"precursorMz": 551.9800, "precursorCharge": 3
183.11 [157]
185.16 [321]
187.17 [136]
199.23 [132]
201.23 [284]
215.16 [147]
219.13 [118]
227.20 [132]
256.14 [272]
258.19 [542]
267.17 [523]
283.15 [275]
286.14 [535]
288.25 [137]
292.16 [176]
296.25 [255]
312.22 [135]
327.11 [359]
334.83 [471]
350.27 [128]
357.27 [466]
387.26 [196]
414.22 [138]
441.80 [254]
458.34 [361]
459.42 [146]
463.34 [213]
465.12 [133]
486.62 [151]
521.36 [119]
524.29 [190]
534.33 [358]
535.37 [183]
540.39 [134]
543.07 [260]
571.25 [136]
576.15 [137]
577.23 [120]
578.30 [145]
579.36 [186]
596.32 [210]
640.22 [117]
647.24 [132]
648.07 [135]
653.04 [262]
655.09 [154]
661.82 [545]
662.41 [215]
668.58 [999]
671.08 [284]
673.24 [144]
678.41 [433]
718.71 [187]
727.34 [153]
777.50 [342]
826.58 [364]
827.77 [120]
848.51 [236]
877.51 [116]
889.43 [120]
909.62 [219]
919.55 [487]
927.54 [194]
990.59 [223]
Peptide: ISLPGQMTGTPITPLK
Assignment confidence: 0.99
Close rivals: none close
Calculated monoisotopic mass: 1652.9171 Da
Precursor error: +0.6 ppm
Share of listed intensity explained: 32%
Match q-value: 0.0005
Species: Mus musculus
Precursor neutral mass: 1652.918 Da
Order taken from the database: I1-S2, P4-Q6, G9-T10, P11-I12, P14-K16
Fragment matches:
183.11 [157] "none"
185.16 [321] "none"
187.17 [136] "none"
199.23 [132] "none"
201.23 [284] "b2"
215.16 [147] "none"
219.13 [118] "none"
227.20 [132] "none"
256.14 [272] "none"
258.19 [542] "none"
267.17 [523] "none"
283.15 [275] "none"
286.14 [535] "a3 or y5^2"
288.25 [137] "none"
292.16 [176] "none"
296.25 [255] "b3-H2O"
312.22 [135] "none"
327.11 [359] "none"
334.83 [471] "y6^2"
350.27 [128] "none"
357.27 [466] "y3"
387.26 [196] "none"
414.22 [138] "none"
441.80 [254] "none"
458.34 [361] "y4"
459.42 [146] "y4 iso1"
463.34 [213] "none"
465.12 [133] "none"
486.62 [151] "none"
521.36 [119] "none"
524.29 [190] "none"
534.33 [358] "none"
535.37 [183] "none"
540.39 [134] "none"
543.07 [260] "none"
571.25 [136] "none"
576.15 [137] "none"
577.23 [120] "none"
578.30 [145] "none"
579.36 [186] "b6-NH3"
596.32 [210] "b6"
640.22 [117] "none"
647.24 [132] "none"
648.07 [135] "none"
653.04 [262] "none"
655.09 [154] "none"
661.82 [545] "none"
662.41 [215] "none"
668.58 [999] "y6"
671.08 [284] "y13^2"
673.24 [144] "none"
678.41 [433] "none"
718.71 [187] "none"
727.34 [153] "y14^2 or b7"
777.50 [342] "none"
826.58 [364] "y8"
827.77 [120] "y8 iso1"
848.51 [236] "none"
877.51 [116] "none"
889.43 [120] "none"
909.62 [219] "none"
919.55 [487] "none"
927.54 [194] "y9"
990.59 [223] "none"

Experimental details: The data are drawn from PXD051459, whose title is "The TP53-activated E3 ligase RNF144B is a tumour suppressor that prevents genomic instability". The sample is from Mus musculus. Sample conditions: material: oncogene-expressing (E1A, HRas G12V) mouse embryonic fibroblasts; genotype: Rnf144b knockdown (shRNA); medium: DMEM with 10% FBS. Protease: trypsin. Precursors were fragmented using HCD; instrument: Orbitrap Eclipse. Fragments were measured at unit resolution, so match them within 0.5 m/z.